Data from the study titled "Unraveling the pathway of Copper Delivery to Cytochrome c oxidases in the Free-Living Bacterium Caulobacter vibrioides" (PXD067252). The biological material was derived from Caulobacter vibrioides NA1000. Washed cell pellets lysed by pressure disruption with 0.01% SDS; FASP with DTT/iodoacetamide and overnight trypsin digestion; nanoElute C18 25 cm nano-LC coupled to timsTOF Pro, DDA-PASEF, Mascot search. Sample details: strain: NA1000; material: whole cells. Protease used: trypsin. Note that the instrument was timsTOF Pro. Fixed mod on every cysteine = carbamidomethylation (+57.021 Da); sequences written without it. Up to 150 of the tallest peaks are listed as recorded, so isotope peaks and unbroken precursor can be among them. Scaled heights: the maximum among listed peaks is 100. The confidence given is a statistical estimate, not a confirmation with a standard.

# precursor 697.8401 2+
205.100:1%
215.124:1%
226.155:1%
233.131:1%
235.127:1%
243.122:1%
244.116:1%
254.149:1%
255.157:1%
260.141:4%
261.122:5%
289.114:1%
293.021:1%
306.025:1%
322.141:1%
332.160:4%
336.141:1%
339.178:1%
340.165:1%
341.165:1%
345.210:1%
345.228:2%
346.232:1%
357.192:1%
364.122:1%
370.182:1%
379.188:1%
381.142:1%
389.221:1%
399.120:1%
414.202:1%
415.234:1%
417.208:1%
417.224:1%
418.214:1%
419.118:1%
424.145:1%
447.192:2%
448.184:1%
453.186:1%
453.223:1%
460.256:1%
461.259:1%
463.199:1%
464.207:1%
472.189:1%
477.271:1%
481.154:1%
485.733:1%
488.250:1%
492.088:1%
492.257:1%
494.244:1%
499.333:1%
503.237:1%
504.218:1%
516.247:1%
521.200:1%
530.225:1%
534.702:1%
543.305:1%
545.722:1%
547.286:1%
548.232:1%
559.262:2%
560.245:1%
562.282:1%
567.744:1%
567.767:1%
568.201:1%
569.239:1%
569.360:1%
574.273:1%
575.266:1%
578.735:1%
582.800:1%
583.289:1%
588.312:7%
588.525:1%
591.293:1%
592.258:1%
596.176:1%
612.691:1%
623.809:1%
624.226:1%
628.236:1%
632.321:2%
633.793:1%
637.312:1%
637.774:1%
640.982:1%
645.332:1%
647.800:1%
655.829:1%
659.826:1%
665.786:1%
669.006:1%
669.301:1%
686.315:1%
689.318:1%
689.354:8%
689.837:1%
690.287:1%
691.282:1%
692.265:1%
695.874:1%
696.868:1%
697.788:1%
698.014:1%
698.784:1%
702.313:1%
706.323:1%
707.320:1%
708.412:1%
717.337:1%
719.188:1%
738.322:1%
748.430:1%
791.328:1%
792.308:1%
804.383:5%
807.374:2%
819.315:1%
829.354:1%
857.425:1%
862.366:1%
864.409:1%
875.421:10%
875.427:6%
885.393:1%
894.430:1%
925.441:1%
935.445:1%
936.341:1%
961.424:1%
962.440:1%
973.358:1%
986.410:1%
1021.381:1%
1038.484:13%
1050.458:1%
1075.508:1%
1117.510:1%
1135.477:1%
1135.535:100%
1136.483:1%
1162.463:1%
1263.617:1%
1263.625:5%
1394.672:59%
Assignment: MKPYADTGADAVR
Posterior probability: 0.99
Lower-ranked matches: none
Chemical formula: C59H95N17O20S
Mass error: -0.3 ppm
Intensity explained: 78%
Bond coverage: 9 of 12
Measured neutral mass: 1393.666 Da
Fragment matches: internal-KP at 226.155, b2 at 260.141, internal-PY at 261.122, internal-PYA at 332.160, b3-H2O at 339.178, b3-NH3 at 340.165, y3 at 345.228, y3+i at 346.232, b3 at 357.192, y4 at 460.256, b4-NH3 at 503.237, internal-PYADT at 548.232, y11-H2O²⁺ at 559.262, b5-NH3 at 574.273, y6 at 588.312, b5 at 591.293, y12-NH3²⁺ at 623.809, y12²⁺ at 632.321, precursor-NH3²⁺ at 689.318, y7 at 689.354, b6 at 706.323, b6+i at 707.320, y8 at 804.383, b7 at 807.374, y9-H2O at 857.425, y9 at 875.421, b9 at 935.445, y10 at 1038.484, b10 at 1050.458, y11-H2O at 1117.510, y11 at 1135.535, y12 at 1263.625, precursor at 1394.672